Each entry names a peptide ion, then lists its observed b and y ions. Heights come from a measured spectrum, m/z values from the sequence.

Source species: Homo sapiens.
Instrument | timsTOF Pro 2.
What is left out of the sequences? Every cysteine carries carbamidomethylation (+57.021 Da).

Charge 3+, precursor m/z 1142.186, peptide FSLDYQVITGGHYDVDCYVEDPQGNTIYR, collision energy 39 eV
> 338.182=59 <y_2>
> 474.749=36 <y_8^2>
> 532.262=100 <y_9^2>
> 723.378=13 <y_6>
> 727.849=28 <y_12^2>
> 754.341=89 <b_6>
> 853.409=33 <b_7>
> 865.378=63 <y_14^2>
> 948.490=63 <y_8>
> 966.493=82 <b_8>
> 1053.957=30 <y_17^2>
> 1063.517=29 <y_9>
> 1067.465=76 <b_18^2>
> 1179.508=75 <y_20^2>
> 1181.520=14 <b_20^2>
> 1192.559=39 <y_10>
> 1230.032=38 <y_21^2>
> 1239.034=46 <b_21^2>
> 1287.560=14 <b_22^2>
> 1291.628=30 <y_11>
> 1400.138=13 <y_24^2>
> 1695.801=29 <b_15>

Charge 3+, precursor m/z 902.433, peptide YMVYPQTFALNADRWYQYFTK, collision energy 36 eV
> 295.111=52 <b_2>
> 394.180=53 <b_3>
> 557.243=36 <b_4>
> 558.292=18 <y_4>
> 596.301=5 <y_8^2>
> 686.351=24 <y_5>
> 782.354=15 <b_6>
> 838.415=18 <y_13^2>
> 849.414=16 <y_6>
> 883.402=11 <b_7>
> 911.949=19 <y_14^2>
> 1030.470=31 <b_8>
> 1075.029=100 <y_17^2>
> 1156.560=50 <y_18^2>
> 1206.095=32 <y_19^2>
> 1271.615=5 <y_20^2>
> 1377.659=5 <y_10>

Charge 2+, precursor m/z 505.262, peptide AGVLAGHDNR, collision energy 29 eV
> 228.134=26 <b_3>
> 289.162=89 <y_2>
> 341.218=33 <b_4>
> 404.189=8 <y_3>
> 541.248=18 <y_4>
> 598.269=61 <y_5>
> 669.306=100 <y_6>
> 721.363=28 <b_8>
> 782.390=49 <y_7>
> 938.480=17 <y_9>

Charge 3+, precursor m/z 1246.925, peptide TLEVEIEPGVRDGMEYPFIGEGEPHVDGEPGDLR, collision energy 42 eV
> 288.203=89 <y_2>
> 344.182=46 <b_3>
> 557.304=39 <y_5>
> 596.291=100 <y_11^2>
> 957.464=75 <y_9>
> 1320.618=18 <y_12>
> 1338.690=18 <b_12>
> 1463.177=95 <y_27^2>
> 1498.703=21 <b_27^2>
> 1591.735=35 <b_29^2>

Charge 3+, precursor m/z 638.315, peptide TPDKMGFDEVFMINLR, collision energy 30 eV
> 288.203=26 <y_2>
> 314.135=26 <b_3>
> 389.184=32 <b_7^2>
> 402.246=63 <y_3>
> 442.230=61 <b_4>
> 446.697=99 <b_8^2>
> 511.218=49 <b_9^2>
> 515.330=100 <y_4>
> 560.753=33 <b_10^2>
> 646.370=81 <y_5>
> 777.360=10 <b_7>
> 793.439=59 <y_6>
> 813.371=23 <b_14^2>
> 906.445=70 <y_15^2>
> 1021.430=48 <b_9>
> 1120.498=37 <b_10>
> 1136.577=40 <y_9>
> 1267.566=11 <b_11>

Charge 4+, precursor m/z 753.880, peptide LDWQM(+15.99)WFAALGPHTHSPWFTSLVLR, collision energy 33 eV
> 344.721=22 <y_6^2>
> 387.271=71 <y_3>
> 415.198=25 <b_3>
> 418.255=24 <y_7^2>
> 500.355=47 <y_4>
> 543.256=38 <b_4>
> 559.821=52 <y_9^2>
> 587.388=12 <y_5>
> 603.338=42 <y_10^2>
> 688.435=100 <y_6>
> 722.391=25 <y_12^2>
> 835.504=41 <y_7>
> 839.447=11 <y_14^2>
> 867.957=36 <y_15^2>
> 924.499=46 <y_16^2>
> 960.018=10 <y_17^2>
> 995.536=15 <y_18^2>
> 1021.583=22 <y_8>
> 1069.071=10 <y_19^2>
> 1118.636=10 <y_9>
> 1162.110=10 <y_20^2>
> 1165.514=21 <b_9>
> 1205.668=20 <y_10>

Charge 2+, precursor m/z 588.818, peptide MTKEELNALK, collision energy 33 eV
> 361.190=100 <b_3>
> 445.277=13 <y_4>
> 558.361=60 <y_5>
> 687.404=51 <y_6>
> 816.446=9 <y_7>
> 944.541=22 <y_8>
> 1030.524=39 <b_9>